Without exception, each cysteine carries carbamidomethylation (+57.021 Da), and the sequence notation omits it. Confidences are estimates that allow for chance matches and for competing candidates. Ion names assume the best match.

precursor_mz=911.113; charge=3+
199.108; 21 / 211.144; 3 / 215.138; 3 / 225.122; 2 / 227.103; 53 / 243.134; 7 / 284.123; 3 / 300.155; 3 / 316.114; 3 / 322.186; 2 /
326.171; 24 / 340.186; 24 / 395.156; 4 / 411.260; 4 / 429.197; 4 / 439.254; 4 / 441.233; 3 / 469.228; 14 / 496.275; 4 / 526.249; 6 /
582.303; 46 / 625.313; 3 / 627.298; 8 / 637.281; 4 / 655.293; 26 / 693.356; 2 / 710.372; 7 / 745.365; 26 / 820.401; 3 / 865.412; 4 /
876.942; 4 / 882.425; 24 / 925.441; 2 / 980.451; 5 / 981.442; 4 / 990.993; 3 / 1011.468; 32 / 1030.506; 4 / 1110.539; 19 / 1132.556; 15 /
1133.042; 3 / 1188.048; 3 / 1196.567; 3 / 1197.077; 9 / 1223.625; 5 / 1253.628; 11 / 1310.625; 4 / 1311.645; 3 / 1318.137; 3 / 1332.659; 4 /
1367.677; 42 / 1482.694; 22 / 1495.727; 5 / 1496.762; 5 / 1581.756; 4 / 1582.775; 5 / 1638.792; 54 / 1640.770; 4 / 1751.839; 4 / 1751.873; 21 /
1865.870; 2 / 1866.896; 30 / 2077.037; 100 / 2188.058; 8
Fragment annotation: 322.186 y2; 582.303 y4; 745.365 y5; 882.425 y6; 1011.468 y7; 1110.539 y8; 1223.625 y9; 1367.677 y11; 1482.694 y12; 1581.756 y13; 1638.792 y14; 1751.873 y15; 1866.896 y16; 2077.037 y18; 1196.567 y21^2+; 227.103 b2; 340.186 b3; 469.228 b4; 526.249 b5; 655.293 b6; 980.451 b9; 925.441 y16-NH3^2+; 1030.506 y18-NH3^2+; 2188.058 y19-H2O; 637.281 b6-H2O; 1132.556 b11-H2O; 199.108 a2; 441.233 a4; 627.298 a6; 211.144 PI internal; 215.138 EL-CO internal; 225.122 EL-H2O internal; 243.134 EL internal; 284.123 GEP internal; 300.155 LEG internal; 316.114 EGE internal; 326.171 PID internal; 429.197 ELEG internal; 439.254 PIDI internal; 496.275 PIDIG internal
Possible sequences:
1. PELEGEPIDIGVDGSLVEHYPYFR | 99%
Chemical formula: C125H183N29O40 | Calculated monoisotopic mass: 2730.3177 Da | Matched intensity: 87% | Bonds covered: 18 of 23 | Protein: glucokinase (SMACR_01265, A0A8S8ZXR2) | Taxon: Sordaria macrospora | Neutral mass: 2730.317 Da

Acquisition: This sample is of Sordaria macrospora origin. Sample conditions: strain: R19027 (wild type); genotype: wild type; genome: PRJNA391581; material: mycelium; time: 7 days; medium: BMM liquid medium; method: trypsin digestion, pH 8. Enzyme used for proteolysis: trypsin.